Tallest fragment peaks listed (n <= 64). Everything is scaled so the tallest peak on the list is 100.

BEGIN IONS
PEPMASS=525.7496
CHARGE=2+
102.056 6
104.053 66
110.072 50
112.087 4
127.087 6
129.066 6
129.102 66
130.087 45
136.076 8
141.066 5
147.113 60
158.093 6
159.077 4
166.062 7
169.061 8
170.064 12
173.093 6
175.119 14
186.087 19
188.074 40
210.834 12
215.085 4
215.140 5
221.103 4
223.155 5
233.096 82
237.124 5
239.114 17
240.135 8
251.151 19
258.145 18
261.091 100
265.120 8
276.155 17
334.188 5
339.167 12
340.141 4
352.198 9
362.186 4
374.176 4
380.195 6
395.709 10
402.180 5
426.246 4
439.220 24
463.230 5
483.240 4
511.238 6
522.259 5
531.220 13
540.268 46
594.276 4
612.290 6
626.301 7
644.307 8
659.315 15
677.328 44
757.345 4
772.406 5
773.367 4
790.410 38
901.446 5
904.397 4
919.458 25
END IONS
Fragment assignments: 102.056: immonium E | 104.053: immonium M | 110.072: immonium H | 129.102: y(1)-H2O | 130.087: y(1)-NH3 | 136.076: immonium Y | 147.113: y(1) | 221.103: internal HT-H2O | 223.155: internal IH-CO | 233.096: a(2) | 237.124: internal TY-CO | 239.114: internal HT | 251.151: internal IH | 258.145: y(2)-H2O | 261.091: b(2) | 265.120: internal TY | 276.155: y(2) | 334.188: internal IHT-H2O | 339.167: y(5)^2 | 352.198: internal IHT | 362.186: internal EIH-H2O | 374.176: b(3) | 380.195: internal EIH | 395.709: y(6)^2 | 402.180: internal HTY | 439.220: y(3) | 483.240: a(4) | 511.238: b(4) | 522.259: y(4)-H2O | 531.220: internal HTYE | 540.268: y(4) | 594.276: b(5)-H2O | 612.290: b(5) | 659.315: y(5)-H2O | 677.328: y(5) | 757.345: b(6)-H2O | 772.406: y(6)-H2O | 790.410: y(6) | 901.446: y(7)-H2O | 904.397: b(7) | 919.458: y(7)
Sequence: MEIHTYEK
P(correct): 0.99
Not ruled out: none
Mods: none
Formula: C46H71N11O15S
Calculated monoisotopic mass: 1049.4852 Da
Matched intensity: 82%
Bond coverage: 7 of 7
Order not shown by the fragments: none

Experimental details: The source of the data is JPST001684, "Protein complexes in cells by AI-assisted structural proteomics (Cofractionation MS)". Species sampled: Bacillus subtilis subsp. subtilis str. 168. Recorded for this sample: strain: 168. Cleavage enzyme: trypsin. Measurements were performed with Q Exactive as the instrument.